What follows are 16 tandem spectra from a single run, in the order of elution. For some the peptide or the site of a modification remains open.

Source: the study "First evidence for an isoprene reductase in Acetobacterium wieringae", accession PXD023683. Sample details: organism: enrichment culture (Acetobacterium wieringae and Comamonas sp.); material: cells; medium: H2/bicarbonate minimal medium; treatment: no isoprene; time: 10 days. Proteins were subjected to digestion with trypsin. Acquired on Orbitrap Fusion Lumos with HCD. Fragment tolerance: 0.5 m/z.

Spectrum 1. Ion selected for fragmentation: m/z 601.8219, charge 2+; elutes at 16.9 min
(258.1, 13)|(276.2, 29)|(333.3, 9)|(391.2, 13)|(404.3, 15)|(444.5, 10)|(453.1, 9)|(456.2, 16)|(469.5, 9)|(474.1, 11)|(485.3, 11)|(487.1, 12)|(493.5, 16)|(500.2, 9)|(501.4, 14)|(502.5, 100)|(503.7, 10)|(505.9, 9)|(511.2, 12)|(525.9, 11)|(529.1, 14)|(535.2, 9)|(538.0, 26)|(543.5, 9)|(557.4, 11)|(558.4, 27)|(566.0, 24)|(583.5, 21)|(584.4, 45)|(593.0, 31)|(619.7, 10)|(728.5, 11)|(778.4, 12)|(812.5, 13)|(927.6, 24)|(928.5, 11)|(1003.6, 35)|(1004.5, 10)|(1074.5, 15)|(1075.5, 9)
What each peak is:
276.2 y2
391.2 y3
501.4 y4-H2O
502.5 y9^2+
538.0 y10^2+
593.0 precursor-H2O^2+
778.4 y7
812.5 b8
927.6 b9
928.5 b9 iso1
1003.6 y9
1004.5 y9 iso1
1074.5 y10
1075.5 y10 iso1
Assignment: KAPQSTAKN[+0.9840]EK, near certain, 99%
Explained intensity: 49%
Precursor neutral mass: 1201.629 Da

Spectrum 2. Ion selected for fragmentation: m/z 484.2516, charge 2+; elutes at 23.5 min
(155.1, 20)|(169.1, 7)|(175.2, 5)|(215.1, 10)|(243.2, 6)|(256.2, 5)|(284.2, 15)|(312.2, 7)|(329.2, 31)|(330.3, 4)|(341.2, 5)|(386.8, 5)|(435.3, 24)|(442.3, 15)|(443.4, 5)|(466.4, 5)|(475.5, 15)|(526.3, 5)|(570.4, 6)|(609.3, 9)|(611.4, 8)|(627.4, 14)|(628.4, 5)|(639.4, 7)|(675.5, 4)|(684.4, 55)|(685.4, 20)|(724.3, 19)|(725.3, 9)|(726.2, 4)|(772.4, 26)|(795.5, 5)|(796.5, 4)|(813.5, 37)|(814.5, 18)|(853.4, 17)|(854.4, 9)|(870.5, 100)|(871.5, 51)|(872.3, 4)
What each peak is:
155.1 b2
175.2 y1
215.1 y2-NH3
256.2 a3
284.2 b3
312.2 y3-NH3
329.2 y3
341.2 b4
442.3 y4
443.4 y4 iso1
475.5 precursor-H2O^2+
526.3 b6
570.4 y5
611.4 a7
627.4 y6
628.4 y6 iso1
639.4 b7
684.4 y7
685.4 y7 iso1
795.5 y8-H2O
813.5 y8
814.5 y8 iso1
853.4 y9-NH3
854.4 y9-NH3 iso1
870.5 y9
871.5 y9 iso1
Assignment: PGEGGQLPGR, near certain, 99%
Explained intensity: 79%
Precursor neutral mass: 966.489 Da

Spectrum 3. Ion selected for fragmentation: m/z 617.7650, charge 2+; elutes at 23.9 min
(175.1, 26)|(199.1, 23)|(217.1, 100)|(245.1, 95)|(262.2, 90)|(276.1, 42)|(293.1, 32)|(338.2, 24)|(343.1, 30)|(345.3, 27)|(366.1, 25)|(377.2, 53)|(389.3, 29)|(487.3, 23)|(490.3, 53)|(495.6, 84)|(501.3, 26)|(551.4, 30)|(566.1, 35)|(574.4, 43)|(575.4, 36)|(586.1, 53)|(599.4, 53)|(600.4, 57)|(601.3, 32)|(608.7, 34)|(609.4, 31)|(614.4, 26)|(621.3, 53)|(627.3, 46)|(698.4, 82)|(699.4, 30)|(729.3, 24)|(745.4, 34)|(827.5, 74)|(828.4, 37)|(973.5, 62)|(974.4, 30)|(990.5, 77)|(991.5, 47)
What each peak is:
217.1 a2
245.1 b2
262.2 y2
377.2 y3
490.3 y4
551.4 y9-H2O^2+
608.7 precursor-H2O^2+
627.3 y5
698.4 y6
699.4 y6 iso1
745.4 b6
827.5 y7
828.4 y7 iso1
973.5 b8
974.4 b8 iso1
990.5 y8
991.5 y8 iso1
Assignment: DEYEAHIN[+0.9840]DK, near certain, 99%
Explained intensity: 54%
Precursor neutral mass: 1233.515 Da

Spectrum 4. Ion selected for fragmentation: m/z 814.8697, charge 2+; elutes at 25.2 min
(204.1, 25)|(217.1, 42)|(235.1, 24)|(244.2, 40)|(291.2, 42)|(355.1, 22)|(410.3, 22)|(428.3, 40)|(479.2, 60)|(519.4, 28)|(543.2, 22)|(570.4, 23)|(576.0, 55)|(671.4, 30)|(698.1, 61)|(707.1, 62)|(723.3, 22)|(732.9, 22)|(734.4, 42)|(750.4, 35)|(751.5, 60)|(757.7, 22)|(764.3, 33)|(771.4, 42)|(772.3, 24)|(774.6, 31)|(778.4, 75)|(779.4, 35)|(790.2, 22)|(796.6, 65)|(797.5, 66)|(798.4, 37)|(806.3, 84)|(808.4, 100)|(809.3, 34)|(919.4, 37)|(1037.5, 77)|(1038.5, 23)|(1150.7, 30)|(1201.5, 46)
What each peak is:
204.1 y2
217.1 b2
291.2 y3
410.3 y4-H2O
428.3 y4
479.2 b4
519.4 y9^2+
543.2 y5
576.0 y10^2+
671.4 y6
707.1 y12^2+
732.9 b13-H2O^2+
764.3 y13^2+
808.4 y7
809.3 y7 iso1
1037.5 y9
1038.5 y9 iso1
1150.7 y10
1201.5 b10
Assignment: TDFDLTQHQN[+0.9840]HSGK, near certain, 99%
Explained intensity: 48%
Precursor neutral mass: 1627.725 Da

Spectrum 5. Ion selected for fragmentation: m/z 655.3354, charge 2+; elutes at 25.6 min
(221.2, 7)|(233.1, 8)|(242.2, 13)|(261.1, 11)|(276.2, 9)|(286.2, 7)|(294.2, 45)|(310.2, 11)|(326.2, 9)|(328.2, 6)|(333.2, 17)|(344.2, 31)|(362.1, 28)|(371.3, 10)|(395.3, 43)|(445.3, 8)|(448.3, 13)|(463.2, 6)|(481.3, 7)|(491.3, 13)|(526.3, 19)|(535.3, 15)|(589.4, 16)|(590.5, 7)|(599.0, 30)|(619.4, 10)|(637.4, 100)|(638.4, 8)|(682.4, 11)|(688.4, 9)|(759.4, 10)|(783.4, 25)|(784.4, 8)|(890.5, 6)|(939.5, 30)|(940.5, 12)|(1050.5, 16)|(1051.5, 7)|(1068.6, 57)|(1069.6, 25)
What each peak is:
242.2 b2
276.2 y2
333.2 y3
371.3 b3
448.3 y4
535.3 y5
599.0 y11^2+
682.4 y6
783.4 y7
784.4 y7 iso1
939.5 y9
940.5 y9 iso1
1050.5 y10-H2O
1068.6 y10
1069.6 y10 iso1
Assignment: LKEGVTFSN[+0.9840]GEK, near certain, 98%
Explained intensity: 40%
Precursor neutral mass: 1308.656 Da

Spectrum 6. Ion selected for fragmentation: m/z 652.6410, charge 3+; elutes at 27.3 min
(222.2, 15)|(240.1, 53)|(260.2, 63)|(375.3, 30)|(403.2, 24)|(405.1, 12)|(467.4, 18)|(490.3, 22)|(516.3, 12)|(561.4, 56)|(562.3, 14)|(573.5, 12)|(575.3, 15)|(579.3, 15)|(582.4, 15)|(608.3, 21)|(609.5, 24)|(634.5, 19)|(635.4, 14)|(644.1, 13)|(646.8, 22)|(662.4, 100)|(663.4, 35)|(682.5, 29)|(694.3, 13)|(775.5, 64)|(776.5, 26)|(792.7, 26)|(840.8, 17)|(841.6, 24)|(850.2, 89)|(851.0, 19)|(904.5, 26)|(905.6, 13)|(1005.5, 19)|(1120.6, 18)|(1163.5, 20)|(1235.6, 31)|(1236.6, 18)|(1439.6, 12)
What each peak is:
240.1 b2-H2O
260.2 y2
375.3 y3
467.4 b8-H2O^2+
490.3 y4
561.4 y5
562.3 y5 iso1
575.3 b5-H2O
582.4 b10-H2O^2+
609.5 y11-H2O^2+
646.8 precursor-H2O^3+
662.4 y6
663.4 y6 iso1
682.5 y12^2+
775.5 y7
776.5 y7 iso1
792.7 y14^2+
850.2 y15^2+
904.5 y8
1005.5 y9
1120.6 y10
1163.5 b10-H2O
1235.6 y11
1236.6 y11 iso1
Assignment: EKN[+0.9840]GYKDDTELTADDLK, very likely, 90%
Explained intensity: 77%
Precursor neutral mass: 1954.901 Da

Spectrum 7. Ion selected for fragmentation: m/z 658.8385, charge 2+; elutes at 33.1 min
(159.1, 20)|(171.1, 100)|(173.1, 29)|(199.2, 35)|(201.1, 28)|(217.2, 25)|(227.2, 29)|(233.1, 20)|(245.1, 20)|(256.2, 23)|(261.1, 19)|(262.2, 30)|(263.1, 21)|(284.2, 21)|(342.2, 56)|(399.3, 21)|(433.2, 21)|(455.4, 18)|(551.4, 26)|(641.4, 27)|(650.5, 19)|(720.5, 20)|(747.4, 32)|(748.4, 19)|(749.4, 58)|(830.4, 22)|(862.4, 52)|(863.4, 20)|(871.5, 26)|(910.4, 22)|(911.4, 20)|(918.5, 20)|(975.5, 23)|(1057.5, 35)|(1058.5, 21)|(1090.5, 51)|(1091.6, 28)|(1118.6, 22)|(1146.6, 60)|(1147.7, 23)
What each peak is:
199.2 a2
227.2 b2
342.2 b3
433.2 y3
455.4 b4
749.4 y6
862.4 y7
863.4 y7 iso1
975.5 y8
1090.5 y9
1091.6 y9 iso1
Assignment: ILDIINSN[+0.9840]EER, likely, 80%; else ILDIIN[+0.9840]SNEER, long shot, 20%
Precursor neutral mass: 1315.662 Da

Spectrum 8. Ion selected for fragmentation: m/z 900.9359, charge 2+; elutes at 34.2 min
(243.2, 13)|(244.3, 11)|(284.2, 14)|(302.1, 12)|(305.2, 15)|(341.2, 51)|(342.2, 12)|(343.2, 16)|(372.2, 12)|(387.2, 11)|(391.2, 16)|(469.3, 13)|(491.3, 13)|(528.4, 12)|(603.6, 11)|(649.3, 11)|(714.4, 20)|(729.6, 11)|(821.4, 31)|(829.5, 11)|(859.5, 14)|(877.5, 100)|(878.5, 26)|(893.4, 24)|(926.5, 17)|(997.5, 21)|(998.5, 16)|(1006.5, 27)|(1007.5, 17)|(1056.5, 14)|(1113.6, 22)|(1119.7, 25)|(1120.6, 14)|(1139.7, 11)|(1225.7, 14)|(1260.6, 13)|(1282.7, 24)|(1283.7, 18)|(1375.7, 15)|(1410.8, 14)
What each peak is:
243.2 b2
341.2 y3
372.2 b3
469.3 y5
926.5 y10
997.5 y11
998.5 y11 iso1
1225.7 y13
Assignment: LEEGFDIAGN[+0.9840]AVDGAPPK, likely, 80%; else something unlisted, long shot, 20%
Precursor neutral mass: 1799.857 Da

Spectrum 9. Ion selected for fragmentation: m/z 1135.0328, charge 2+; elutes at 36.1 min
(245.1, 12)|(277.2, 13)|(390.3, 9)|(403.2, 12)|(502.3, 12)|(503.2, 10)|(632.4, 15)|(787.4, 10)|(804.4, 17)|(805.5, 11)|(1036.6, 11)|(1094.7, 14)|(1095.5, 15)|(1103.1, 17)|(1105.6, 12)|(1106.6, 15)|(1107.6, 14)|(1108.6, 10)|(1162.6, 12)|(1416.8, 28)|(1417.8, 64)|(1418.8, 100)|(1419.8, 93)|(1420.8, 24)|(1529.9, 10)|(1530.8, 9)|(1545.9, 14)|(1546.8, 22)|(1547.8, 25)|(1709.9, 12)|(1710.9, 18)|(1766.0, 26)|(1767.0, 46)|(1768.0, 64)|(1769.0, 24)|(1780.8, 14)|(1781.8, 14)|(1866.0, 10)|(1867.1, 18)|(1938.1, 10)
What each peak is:
277.2 b2
390.3 b3
632.4 y6
787.4 y8-NH3
804.4 y8
805.5 y8 iso1
1105.6 y11
1107.6 b10
1108.6 b10 iso1
1162.6 y12
1780.8 y18
1781.8 y18 iso1
Assignment: YLLVN[+0.9840]GQGNFGSVDGDSPAAMR, likely, 70%; else YLLVNGQGN[+0.9840]FGSVDGDSPAAMR, long shot, 15%; else something unlisted, long shot, 15%
Precursor neutral mass: 2268.051 Da

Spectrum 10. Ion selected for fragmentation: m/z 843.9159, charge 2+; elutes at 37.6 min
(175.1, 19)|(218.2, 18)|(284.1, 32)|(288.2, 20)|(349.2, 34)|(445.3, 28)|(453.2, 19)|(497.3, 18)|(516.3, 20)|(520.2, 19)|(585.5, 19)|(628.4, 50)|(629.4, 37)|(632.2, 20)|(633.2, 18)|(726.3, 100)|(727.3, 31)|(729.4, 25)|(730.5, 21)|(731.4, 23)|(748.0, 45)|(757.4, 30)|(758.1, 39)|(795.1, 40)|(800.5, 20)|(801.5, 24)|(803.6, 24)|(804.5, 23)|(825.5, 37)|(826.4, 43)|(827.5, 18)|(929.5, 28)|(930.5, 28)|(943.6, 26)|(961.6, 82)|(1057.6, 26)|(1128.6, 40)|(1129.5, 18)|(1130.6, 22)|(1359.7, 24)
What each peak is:
175.1 a2 or y1
288.2 y2 or a3
445.3 b4
628.4 y5
729.4 y6
757.4 b7
800.5 y7
929.5 y8
1057.6 y9
1128.6 y10
1129.5 y10 iso1
Assignment: SDIEIAQEATPQDIR with an M+1 precursor, very likely, 90%
Explained intensity: 25%
Precursor neutral mass: 1685.817 Da (M+1 peak)

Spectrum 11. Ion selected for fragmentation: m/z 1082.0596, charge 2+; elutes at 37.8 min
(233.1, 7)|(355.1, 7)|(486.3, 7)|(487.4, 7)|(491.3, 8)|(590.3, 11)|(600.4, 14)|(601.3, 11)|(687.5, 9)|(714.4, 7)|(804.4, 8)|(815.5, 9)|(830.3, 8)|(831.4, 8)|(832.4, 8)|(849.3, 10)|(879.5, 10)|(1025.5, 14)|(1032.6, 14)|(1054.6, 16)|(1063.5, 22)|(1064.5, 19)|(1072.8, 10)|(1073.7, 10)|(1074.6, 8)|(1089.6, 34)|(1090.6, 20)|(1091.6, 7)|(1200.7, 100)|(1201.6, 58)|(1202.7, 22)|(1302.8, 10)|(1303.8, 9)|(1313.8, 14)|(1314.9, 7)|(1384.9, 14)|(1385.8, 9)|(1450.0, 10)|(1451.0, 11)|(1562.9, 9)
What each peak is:
486.3 y4-NH3
487.4 b4
600.4 y5 or b5
687.5 y6
1032.6 y9
1072.8 precursor-H2O^2+
1302.8 y12
1303.8 y12 iso1
1450.0 y13
1451.0 y13 iso1
1562.9 y14 or b14
Assignment: NKDEIIFGVNPFTSPENIK with an M+1 precursor, likely, 70%; else N[+0.9840]KDEIIFGVNPFTSPENIK, long shot, 15%; else something unlisted, long shot, 15%
Precursor neutral mass: 2162.105 Da (M+1 peak)

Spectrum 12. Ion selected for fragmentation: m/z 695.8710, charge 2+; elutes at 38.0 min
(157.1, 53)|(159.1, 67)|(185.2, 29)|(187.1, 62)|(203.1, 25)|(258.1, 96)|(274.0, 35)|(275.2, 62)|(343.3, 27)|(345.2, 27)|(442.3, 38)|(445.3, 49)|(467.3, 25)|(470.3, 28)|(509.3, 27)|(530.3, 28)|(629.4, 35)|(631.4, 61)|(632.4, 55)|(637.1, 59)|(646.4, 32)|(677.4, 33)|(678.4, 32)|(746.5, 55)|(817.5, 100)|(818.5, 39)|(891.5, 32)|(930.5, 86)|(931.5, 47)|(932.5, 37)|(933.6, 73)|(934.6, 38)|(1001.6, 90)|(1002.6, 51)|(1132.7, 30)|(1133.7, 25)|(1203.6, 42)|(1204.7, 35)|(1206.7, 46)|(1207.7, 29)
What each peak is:
187.1 b2
258.1 b3
275.2 y2
442.3 b5-H2O
445.3 y4
631.4 y5
746.5 y6
817.5 y7
818.5 y7 iso1
930.5 y8
931.5 y8 iso1
1001.6 y9
1002.6 y9 iso1
1132.7 y10
1133.7 y10 iso1
1203.6 y11
1204.7 y11 iso1
Assignment: SVAMALADWGIQK with an M+1 precursor, very likely, 90%
Explained intensity: 53%
Precursor neutral mass: 1389.727 Da (M+1 peak)

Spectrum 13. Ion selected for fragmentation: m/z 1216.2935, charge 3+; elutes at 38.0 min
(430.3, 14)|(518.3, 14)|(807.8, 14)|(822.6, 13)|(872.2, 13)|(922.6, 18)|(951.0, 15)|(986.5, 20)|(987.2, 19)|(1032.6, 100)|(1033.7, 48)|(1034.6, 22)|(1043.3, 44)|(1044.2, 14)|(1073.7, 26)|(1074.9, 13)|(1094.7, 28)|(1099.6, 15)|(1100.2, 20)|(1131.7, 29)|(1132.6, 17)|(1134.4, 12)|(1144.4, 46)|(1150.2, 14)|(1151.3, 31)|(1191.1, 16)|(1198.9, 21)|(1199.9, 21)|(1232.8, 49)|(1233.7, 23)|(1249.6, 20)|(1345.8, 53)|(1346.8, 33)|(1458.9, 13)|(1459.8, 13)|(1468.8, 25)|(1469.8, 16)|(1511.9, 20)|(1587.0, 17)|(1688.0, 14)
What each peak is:
430.3 y4-NH3
518.3 b5
822.6 y7
872.2 b27^3+
1032.6 y9
1033.7 y9 iso1
1073.7 b11-H2O
1094.7 b23^2+
1131.7 y10
1132.6 y10 iso1
1151.3 b24^2+
1198.9 b25-H2O^2+
1232.8 y11
1233.7 y11 iso1
1345.8 y12
1346.8 y12 iso1
1458.9 y13
1459.8 y13 iso1
1511.9 y14-H2O
1587.0 y15
1688.0 y16
Assignment: TDPGFKGDTATGANKPATVETGAIITVPLFVEQGDK with an M+1 precursor, very likely, 90%
Explained intensity: 61%
Precursor neutral mass: 3645.859 Da (M+1 peak)

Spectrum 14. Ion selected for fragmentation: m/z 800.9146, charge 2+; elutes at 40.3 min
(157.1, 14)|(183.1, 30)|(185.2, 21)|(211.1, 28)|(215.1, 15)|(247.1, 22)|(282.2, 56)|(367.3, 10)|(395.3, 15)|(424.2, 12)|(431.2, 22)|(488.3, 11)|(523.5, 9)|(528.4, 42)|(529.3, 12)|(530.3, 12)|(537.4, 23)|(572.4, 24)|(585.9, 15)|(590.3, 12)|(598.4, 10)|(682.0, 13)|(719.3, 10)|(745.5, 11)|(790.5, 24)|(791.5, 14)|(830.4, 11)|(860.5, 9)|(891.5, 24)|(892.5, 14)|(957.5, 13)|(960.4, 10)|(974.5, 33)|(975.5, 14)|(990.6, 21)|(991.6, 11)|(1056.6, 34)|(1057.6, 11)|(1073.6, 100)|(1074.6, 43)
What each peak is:
247.1 y2
431.2 y4
528.4 y5
529.3 y5 iso1
598.4 b5
745.5 b6
860.5 b7
957.5 b8-NH3
974.5 b8
975.5 b8 iso1
1056.6 b9-NH3
1057.6 b9-NH3 iso1
1073.6 b9
1074.6 b9 iso1
Assignment: ILQENFDNVPIALD, toss-up, 50%; else LLQENFDNVPIALD, toss-up, 50%
Precursor neutral mass: 1599.815 Da

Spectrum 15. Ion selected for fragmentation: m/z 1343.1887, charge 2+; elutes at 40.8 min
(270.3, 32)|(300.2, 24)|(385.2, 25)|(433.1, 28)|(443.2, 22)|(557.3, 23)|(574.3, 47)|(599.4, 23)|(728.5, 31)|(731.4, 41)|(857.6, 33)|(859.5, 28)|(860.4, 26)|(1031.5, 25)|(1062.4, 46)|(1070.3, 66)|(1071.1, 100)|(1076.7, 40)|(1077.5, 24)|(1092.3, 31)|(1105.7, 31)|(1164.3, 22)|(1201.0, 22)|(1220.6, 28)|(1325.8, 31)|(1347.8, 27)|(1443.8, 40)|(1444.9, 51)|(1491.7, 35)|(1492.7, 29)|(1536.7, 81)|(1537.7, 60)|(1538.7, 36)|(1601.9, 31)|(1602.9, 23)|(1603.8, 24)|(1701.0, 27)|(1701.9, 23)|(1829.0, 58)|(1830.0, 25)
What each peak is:
270.3 b3
728.5 a7
731.4 y7
857.6 b8
1444.9 y14
1701.0 y17
1701.9 y17 iso1
1829.0 y19
1830.0 y19 iso1
Assignment: IGVFEPLTGANAAGGELEVEGVELAN[+0.9840]K, toss-up, 40%; else IGVFEPLTGAN[+0.9840]AAGGELEVEGVELANK, long shot, 15%; else something unlisted, toss-up, 45%
Precursor neutral mass: 2684.363 Da

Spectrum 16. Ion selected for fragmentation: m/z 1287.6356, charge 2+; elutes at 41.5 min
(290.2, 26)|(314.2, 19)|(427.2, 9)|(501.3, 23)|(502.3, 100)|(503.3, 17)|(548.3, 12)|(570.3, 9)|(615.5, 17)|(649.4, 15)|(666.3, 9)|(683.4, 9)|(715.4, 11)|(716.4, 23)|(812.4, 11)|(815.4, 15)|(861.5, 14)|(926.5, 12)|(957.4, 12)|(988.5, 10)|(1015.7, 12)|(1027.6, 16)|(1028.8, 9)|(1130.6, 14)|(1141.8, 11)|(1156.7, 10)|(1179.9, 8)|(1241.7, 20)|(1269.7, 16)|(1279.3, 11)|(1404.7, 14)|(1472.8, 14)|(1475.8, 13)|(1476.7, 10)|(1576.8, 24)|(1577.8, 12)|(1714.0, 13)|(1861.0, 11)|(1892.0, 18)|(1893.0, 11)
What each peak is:
290.2 y2
314.2 b3
427.2 b4
502.3 y4
503.3 y4 iso1
615.5 y5 or y11^2+
716.4 y6
815.4 y7
861.5 b8
1015.7 y9
1130.6 y10
1472.8 y13
1714.0 y15
1861.0 y16
Assignment: NAQIASEFLQENVDSLVTIPN[+0.9840]DR, near certain, 98%
Explained intensity: 47%
Precursor neutral mass: 2573.257 Da